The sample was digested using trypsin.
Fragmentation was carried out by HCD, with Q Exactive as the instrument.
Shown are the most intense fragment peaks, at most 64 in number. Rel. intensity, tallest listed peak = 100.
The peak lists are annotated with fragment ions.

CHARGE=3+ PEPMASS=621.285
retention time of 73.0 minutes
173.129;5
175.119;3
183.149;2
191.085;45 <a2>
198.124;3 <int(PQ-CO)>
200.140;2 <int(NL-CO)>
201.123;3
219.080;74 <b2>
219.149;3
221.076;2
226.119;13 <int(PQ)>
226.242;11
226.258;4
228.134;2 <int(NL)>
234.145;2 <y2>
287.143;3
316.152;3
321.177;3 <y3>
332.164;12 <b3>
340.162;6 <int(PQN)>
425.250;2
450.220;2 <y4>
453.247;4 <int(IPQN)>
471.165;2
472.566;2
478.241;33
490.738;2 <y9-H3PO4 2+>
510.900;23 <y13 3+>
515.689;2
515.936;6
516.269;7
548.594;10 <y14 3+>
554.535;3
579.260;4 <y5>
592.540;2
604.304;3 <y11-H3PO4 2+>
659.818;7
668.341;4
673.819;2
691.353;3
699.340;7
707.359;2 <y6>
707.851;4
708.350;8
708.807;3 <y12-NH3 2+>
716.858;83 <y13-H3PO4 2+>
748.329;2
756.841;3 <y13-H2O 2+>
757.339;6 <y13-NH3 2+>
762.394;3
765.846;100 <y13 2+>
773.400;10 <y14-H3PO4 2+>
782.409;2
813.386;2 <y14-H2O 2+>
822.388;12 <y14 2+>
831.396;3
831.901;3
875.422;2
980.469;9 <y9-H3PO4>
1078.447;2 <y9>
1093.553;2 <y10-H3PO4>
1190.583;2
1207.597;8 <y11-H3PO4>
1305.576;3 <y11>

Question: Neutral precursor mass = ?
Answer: (m/z − 1.00728) × 3 = 1860.833 Da.

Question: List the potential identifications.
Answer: SMIPQNLGS[+79.9663]FKEESSK
Assignment confidence: 99%
Alternatives: none in contention